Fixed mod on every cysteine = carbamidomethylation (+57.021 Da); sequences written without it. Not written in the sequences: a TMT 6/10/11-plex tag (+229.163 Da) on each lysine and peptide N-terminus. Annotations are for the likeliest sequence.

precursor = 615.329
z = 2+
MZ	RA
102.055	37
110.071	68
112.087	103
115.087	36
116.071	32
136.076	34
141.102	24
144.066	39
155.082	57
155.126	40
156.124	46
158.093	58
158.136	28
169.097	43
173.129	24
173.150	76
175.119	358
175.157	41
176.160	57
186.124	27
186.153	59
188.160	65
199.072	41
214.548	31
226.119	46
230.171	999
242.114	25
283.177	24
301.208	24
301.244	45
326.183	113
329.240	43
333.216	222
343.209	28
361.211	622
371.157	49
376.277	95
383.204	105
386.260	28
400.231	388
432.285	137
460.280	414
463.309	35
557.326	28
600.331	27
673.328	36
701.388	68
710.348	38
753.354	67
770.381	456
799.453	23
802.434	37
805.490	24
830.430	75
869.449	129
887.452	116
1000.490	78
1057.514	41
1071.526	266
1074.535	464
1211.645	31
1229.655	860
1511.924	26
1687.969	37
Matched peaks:
175.12: y1
343.21: y3
400.23: y4
673.33: y7
770.38: y8
869.45: y9
361.21: b1
460.28: b2
701.39: b5
830.43: b6
887.45: b7
158.09: y1-NH3
326.18: y3-NH3
383.20: y4-NH3
753.35: y8-NH3
333.22: a1
432.29: a2
802.43: a6
1229.66: precursor
141.10: int PA-CO
155.08: int PG
169.10: int PA
226.12: int GPA
242.11: int PGS
371.16: int PGSE
102.06: immonium E
112.09: immonium R-NH3
230.17: tag ion
Peptide candidates: {"MVPGSEGPAR": "near certain"}
Mods: only the fixed ones; Chemical formula: C49[13C]4H89N14[15N]O16S; Monoisotopic mass: 1228.6437 Da; Share of listed intensity explained: 73%; From protein: Mediator of RNA polymerase II transcription subunit 25 (MED25, Q71SY5); Location: 1-10; Residues the ladder does not order: G4-S5, P8-A9

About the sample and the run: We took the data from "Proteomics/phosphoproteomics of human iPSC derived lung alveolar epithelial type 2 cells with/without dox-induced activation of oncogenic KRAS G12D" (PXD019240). The biological source of the sample is Homo sapiens. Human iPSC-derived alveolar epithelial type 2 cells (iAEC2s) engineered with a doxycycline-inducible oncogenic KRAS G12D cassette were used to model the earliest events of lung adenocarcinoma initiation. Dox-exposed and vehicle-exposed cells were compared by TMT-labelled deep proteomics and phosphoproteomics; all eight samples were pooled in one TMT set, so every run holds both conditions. Recorded for this sample: strain: iPSC line with NKX2-1 GFP and SFTPC tdTomato reporters; material: iPSC-derived alveolar epithelial type 2 cells; genotype: doxycycline-inducible KRAS G12D in AAVS1; extract: whole proteome; tmt mix: doxycycline vs vehicle. Digestion protease: trypsin. The data come from Q Exactive HF-X. The software merged each recognised isotope cluster into one peak at charge 1.